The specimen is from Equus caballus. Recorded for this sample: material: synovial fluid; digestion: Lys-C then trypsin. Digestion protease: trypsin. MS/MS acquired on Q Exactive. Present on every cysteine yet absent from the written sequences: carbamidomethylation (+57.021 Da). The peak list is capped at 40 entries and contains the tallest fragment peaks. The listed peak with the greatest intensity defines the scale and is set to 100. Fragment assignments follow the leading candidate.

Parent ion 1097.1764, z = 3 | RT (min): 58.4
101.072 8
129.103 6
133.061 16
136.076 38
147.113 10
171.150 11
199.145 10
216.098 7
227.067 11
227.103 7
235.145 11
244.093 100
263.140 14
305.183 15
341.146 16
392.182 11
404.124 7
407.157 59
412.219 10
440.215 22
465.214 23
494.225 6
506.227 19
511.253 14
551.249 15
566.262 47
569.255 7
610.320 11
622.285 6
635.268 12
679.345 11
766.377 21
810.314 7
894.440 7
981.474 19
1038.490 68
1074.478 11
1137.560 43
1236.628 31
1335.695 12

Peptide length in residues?
It contains 30 residues.

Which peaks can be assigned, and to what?
b2 (244.09) | y10 (1038.49) | b3 (407.16) | y5 (566.26) | y11 (1137.56) | imm Y (136.08) | y12 (1236.63) | y4 (465.21) | internal PENV (440.22) | y7 (766.38) | b4 (506.23) | y9 (981.47) | internal PEN (341.15) | y3 (305.18) | internal PENVA (511.25) | internal YV (263.14) | y13 (1335.70) | b5 (635.27) | internal YV-CO (235.15) | b2-NH3 (227.07) | internal VV-CO (171.15) | internal PENVAV (610.32) | internal YVE (392.18) | y6 (679.35) | b9 (1074.48) | y1 (147.11) | internal VV (199.15) | imm Q (101.07) | internal EP (227.10) | a2 (216.10) | internal QCD (404.12) | y8 (894.44) | y1-H2O (129.10)

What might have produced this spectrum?
DQYVEPENVAVQCDSGYVVVGSQSITCSAK (high)

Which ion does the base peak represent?
At m/z 244.093 the ion is b2, which denotes the first 2 residues (DQ), charge 1+.

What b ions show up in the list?
b2, b3, b4, b5 and b9.

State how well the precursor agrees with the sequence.
Referenced to the computed m/z of 1097.1711, the error is +4.8 ppm.